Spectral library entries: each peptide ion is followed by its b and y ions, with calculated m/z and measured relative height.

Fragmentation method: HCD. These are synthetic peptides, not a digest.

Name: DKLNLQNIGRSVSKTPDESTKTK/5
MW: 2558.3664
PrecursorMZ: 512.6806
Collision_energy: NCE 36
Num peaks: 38
147.113 270 y1+
236.132 20 b4++
244.129 220 b2+
248.160 190 y2+
282.671 40 y5++
292.674 70 b5++
302.491 70 y8+++
336.173 30 y9+++
347.193 30 y6++
356.703 40 b6++
357.213 190 b3+
376.255 70 y3+
404.706 20 y7++
413.725 30 b7++
453.232 999 y8++
471.256 589 b4+
477.303 70 y4+
503.756 230 y9++
540.957 250 y15+++
552.313 30 b15+++
564.335 160 y5+
567.804 40 y10++
578.651 140 y16+++
584.340 280 b5+
611.320 150 y11++
616.666 420 y17+++
659.352 100 y18+++
693.378 190 y6+
695.031 30 b19+++
704.370 30 y13++
712.399 50 b6+
713.394 60 b13++
735.061 30 y20+++
808.405 190 y7+
810.931 50 y15++
826.442 50 b7+
905.457 470 y8+
1006.505 60 y9+

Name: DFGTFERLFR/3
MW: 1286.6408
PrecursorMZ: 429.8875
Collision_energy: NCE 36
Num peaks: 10
175.119 321 y1+
263.103 37 b2+
296.190 173 y4++
322.187 99 y2+
360.711 62 y5++
434.245 160 y6++
435.271 160 y3+
484.769 148 y7++
513.280 999 y8++
586.814 37 y9++

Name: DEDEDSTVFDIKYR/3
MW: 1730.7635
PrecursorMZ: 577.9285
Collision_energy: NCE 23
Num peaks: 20
175.119 10 y1+
245.077 569 b2+
290.184 30 y4++
338.182 20 y2+
347.698 20 y5++
360.104 150 b3+
421.232 70 y6++
466.277 20 y3+
470.766 40 y7++
489.146 30 b4+
521.290 60 y8++
564.806 180 y9++
579.361 30 y4+
604.173 10 b5+
622.320 310 y10++
686.841 250 y11++
694.388 20 y5+
744.354 999 y12++
841.457 50 y6+
940.525 10 y7+

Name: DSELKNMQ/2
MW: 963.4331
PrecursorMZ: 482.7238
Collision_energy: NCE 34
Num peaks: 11
147.076 999 y1+
203.066 160 b2+
278.117 50 y2+
332.109 110 b3+
392.160 50 y3+
445.193 30 b4+
520.255 190 y4+
633.339 190 y5+
687.331 70 b6+
762.381 60 y6+
818.371 40 b7+

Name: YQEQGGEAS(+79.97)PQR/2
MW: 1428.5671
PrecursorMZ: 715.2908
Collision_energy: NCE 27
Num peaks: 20
175.119 80 y1+
292.129 999 b2+
303.178 30 y2+
400.230 400 y3+
421.172 370 b3+
505.209 20 y9++
549.230 170 b4+
567.229 150 y4+
569.730 60 y10++
606.252 70 b5+
633.759 140 y11++
638.266 170 y5+
663.273 50 b6+
767.308 40 y6+
792.316 60 b7+
824.330 180 y7+
863.353 30 b8+
881.351 699 y8+
1009.410 110 y9+
1138.453 629 y10+

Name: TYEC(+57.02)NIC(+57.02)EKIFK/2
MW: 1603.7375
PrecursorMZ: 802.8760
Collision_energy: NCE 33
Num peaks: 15
147.113 599 y1+
265.118 999 b2+
294.181 679 y2+
394.161 200 b3+
407.265 190 y3+
535.360 420 y4+
606.299 310 y9++
670.820 470 y10++
752.352 270 y11++
824.433 709 y6+
937.518 360 y7+
1051.560 470 y8+
1211.591 589 y9+
1311.571 210 b10+
1340.634 599 y10+

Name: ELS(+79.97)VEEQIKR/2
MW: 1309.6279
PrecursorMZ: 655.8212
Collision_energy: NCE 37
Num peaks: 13
175.119 420 y1+
243.134 40 b2+
303.214 180 y2+
337.203 10 y5++
401.725 40 y6++
410.132 20 b3+
416.298 140 y3+
451.259 20 y7++
544.357 250 y4+
673.399 539 y5+
802.442 999 y6+
901.510 170 y7+
1068.509 20 y8+

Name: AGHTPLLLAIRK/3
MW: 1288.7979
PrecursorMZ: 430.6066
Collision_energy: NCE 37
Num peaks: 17
147.113 40 y1+
232.616 30 b5++
244.171 70 y4++
266.125 220 b3+
289.158 10 b6++
300.713 50 y5++
303.214 80 y2+
367.172 470 b4+
416.298 250 y3+
464.225 70 b5+
487.335 999 y4+
577.309 300 b6+
600.419 739 y5+
690.393 90 b7+
713.503 210 y6+
826.587 10 y7+
923.640 30 y8+

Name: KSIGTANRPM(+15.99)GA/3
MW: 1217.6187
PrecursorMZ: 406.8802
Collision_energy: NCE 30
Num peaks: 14
147.076 903 y2+
216.134 173 b2+
294.112 154 y3+
329.218 134 b3+
386.240 231 b4+
391.165 403 y4+
414.738 576 b8++
463.264 96 b9++
487.287 519 b5+
536.782 269 b10++
547.266 346 y5+
565.293 307 b11++
661.309 999 y6+
732.346 231 y7+

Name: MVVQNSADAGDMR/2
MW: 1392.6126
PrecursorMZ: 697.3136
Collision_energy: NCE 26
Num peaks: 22
175.119 40 y1+
231.116 789 b2+
306.159 370 y2+
330.185 240 b3+
421.186 40 y3+
458.243 120 b4+
478.208 140 y4+
532.725 210 y10++
549.245 240 y5+
572.286 80 b5+
582.259 370 y11++
631.793 30 y12++
659.318 40 b6+
664.272 240 y6+
735.309 350 y7+
822.341 480 y8+
845.382 40 b8+
936.384 999 y9+
1064.443 669 y10+
1088.468 20 b11+
1163.511 579 y11+
1262.579 30 y12+

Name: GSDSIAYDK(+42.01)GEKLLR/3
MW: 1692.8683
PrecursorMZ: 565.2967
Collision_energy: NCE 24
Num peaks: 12
145.061 40 b2+
260.088 20 b3+
347.120 70 b4+
443.279 40 y7++
460.204 30 b5+
500.793 60 y8++
582.325 230 y9++
617.843 999 y10++
674.385 280 y11++
715.446 20 y6+
717.901 240 y12++
775.415 260 y13++

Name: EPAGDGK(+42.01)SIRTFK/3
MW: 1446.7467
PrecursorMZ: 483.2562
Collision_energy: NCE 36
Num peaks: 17
147.113 320 y1+
276.169 50 y4++
294.181 120 y2+
376.227 50 y6++
395.229 60 y3+
461.279 140 y7++
489.790 509 y8++
547.304 200 y9++
551.330 240 y4+
575.814 450 y10++
611.333 310 y11++
664.414 200 y5+
751.446 999 y6+
921.552 110 y7+
978.573 160 y8+
1093.600 50 y9+
1150.621 30 y10+